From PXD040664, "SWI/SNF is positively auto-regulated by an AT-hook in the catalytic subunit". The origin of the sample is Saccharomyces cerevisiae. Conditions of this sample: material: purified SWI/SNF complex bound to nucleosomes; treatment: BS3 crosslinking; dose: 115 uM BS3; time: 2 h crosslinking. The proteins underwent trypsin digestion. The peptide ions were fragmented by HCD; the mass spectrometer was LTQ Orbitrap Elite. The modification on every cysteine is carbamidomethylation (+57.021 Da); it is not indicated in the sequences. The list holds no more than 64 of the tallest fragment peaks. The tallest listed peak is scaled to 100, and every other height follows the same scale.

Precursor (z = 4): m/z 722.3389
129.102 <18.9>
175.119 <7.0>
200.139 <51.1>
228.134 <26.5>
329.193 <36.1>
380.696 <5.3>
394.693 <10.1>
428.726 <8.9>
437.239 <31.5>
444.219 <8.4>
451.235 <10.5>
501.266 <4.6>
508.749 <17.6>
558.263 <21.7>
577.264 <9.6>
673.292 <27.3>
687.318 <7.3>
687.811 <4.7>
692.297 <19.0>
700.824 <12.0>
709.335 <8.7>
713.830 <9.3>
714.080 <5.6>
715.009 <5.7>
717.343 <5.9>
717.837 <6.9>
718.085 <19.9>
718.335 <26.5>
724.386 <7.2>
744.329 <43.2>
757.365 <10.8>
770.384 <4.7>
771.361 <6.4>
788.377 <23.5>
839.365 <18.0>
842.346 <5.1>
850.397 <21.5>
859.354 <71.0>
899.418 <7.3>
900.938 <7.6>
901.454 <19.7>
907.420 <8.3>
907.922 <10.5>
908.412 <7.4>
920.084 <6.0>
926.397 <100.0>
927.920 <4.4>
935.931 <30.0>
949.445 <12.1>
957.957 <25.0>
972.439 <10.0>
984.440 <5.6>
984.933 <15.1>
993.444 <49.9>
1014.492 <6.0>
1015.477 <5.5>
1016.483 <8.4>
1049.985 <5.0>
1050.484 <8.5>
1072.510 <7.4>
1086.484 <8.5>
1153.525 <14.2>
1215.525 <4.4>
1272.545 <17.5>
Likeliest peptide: KEDKSEAIDGNGEIKGENIDADNDGPR
Reliability: 0.99
Formula: C116H188N36O50; Theoretical neutral mass: 2885.3275 Da; Precursor error: -0.3 ppm; Explained intensity: 68%; Source protein: Transcription regulatory protein SNF2 (SNF2, P22082); Stretches of unproven order: E2-K4, S5-E6, G12-E13, G25-P26
Fragment ions:
mz,ion
175.12,y1
200.14,internal NI-CO
228.13,internal NI
329.19,y3
394.69,b7++
444.22,y4
451.24,b8++
501.27,b4
508.75,b9++
558.26,y5
673.29,y6
687.32,b13++
700.82,y13++
715.01,b20+++
717.34,b6
717.84,parent-H2O++++
718.09,parent-NH3++++
718.34,parent-NH3++++ M+1
744.33,y7
757.37,y14++
788.38,b7
850.40,y16++
859.35,y8
900.94,b17++
907.42,y17++
907.92,y17++ M+1
920.08,y26+++
935.93,y18++
949.45,b18-NH3++
957.96,b18++
972.44,y9
984.44,y19-H2O++
984.93,y19-NH3++
993.44,y19++
1014.49,b19++
1016.48,b9
1049.99,y20++
1050.48,y20++ M+1
1086.48,y10
1215.53,y11
1272.55,y12